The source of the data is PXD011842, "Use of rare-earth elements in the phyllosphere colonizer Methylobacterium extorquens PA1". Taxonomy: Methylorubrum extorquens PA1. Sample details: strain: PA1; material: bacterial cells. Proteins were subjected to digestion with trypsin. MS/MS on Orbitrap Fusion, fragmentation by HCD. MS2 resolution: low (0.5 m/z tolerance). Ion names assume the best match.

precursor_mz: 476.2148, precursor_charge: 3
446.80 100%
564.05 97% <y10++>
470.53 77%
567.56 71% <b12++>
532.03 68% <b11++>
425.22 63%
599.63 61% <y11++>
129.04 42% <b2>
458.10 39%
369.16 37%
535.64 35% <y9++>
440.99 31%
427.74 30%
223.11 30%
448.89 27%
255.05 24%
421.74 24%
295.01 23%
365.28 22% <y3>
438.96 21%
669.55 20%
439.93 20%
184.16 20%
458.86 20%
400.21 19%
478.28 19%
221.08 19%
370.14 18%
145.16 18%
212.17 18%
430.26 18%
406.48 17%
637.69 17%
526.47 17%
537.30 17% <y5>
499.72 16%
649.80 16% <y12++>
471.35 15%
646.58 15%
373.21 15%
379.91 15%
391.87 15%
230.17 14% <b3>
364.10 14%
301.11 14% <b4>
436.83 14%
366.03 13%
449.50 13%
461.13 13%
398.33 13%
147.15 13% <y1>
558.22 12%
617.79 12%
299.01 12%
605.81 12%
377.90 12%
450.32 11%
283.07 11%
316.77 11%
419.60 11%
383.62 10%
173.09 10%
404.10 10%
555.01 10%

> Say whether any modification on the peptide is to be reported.
Yes, the peptide is modified: oxidation on M7 and oxidation on M13.

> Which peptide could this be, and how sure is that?
AGTAGEM(+15.99)QKGDAM(+15.99)K (99%)

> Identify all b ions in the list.
b2, b3, b4, b11 and b12.

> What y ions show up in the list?
y1, y3, y5, y9, y10, y11 and y12.

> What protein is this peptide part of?
Lipoprotein (KEC54_19145, A0AAX3WDE1), residues 43 to 56.